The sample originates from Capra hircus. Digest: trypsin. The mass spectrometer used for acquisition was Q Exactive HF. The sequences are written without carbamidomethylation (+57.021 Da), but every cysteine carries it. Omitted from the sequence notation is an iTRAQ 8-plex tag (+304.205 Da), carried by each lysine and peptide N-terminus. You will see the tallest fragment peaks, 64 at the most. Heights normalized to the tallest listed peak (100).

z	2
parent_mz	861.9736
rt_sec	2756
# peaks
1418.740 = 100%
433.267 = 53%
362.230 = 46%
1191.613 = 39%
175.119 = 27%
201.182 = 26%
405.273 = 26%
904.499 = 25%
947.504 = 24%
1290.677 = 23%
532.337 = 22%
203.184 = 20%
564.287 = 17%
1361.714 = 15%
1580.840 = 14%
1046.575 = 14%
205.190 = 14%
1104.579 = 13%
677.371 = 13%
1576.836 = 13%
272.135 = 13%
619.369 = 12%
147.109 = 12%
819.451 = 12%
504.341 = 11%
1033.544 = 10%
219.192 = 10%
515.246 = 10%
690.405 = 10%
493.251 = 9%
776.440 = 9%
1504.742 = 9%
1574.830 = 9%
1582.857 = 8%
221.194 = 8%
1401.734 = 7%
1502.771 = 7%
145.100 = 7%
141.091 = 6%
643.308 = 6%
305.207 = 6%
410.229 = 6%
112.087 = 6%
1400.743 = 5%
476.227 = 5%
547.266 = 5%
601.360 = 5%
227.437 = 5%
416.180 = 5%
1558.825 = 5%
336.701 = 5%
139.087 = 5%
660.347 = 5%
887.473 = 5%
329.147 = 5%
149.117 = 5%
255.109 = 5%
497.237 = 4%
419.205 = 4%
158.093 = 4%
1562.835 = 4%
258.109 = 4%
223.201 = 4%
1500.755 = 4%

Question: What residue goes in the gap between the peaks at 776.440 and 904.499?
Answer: Measured gap 128.059 versus residue mass 128.059: a match to glutamine (Q).

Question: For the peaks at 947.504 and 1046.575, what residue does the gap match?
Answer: The difference is 99.071, which corresponds to valine (V), residue mass 99.068.

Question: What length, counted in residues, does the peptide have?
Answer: A total of 14 residues.

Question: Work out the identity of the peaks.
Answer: y1+ +R (175.119), y4+ +GFN (493.251), y5+ +A (564.287), y6+ +I (677.371), y7+ +V (776.440), y8+ +Q (904.499), y9+ +E (1033.544), y10+ +A (1104.579), y11+ +S (1191.613), y12+ +V (1290.677), y13+ +A (1361.714), b1+ +G (362.230), b2+ +A (433.267), b3+ +V (532.337), b4+ +S (619.369), b5+ +A (690.405), b6+ +E (819.451), b7+ +Q (947.504), b8+ +V (1046.575), y1-NH3+ (158.093), y2-NH3+ (272.135), y3-NH3+ (419.205), y4-NH3+ (476.227), y5-NH3+ (547.266), y6-NH3+ (660.347), y8-NH3+ (887.473), b4-H2O+ (601.360), a2+ (405.273), a3+ (504.341), int. EQ (258.109), int. AEQ (329.147), int. SAEQ (416.180), imm(R-NH3) (112.087)

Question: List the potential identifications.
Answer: GAVSAEQVIAGFNR (99%)

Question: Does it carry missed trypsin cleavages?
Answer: No missed cleavages.

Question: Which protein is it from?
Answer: Prefoldin subunit 2 (PFDN2, A0A452FKK3), residues 19 to 32 (shared; other genes: 1).

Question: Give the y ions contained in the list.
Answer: y1, y4, y5, y6, y7, y8, y9, y10, y11, y12 and y13.

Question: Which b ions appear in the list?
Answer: b1, b2, b3, b4, b5, b6, b7 and b8.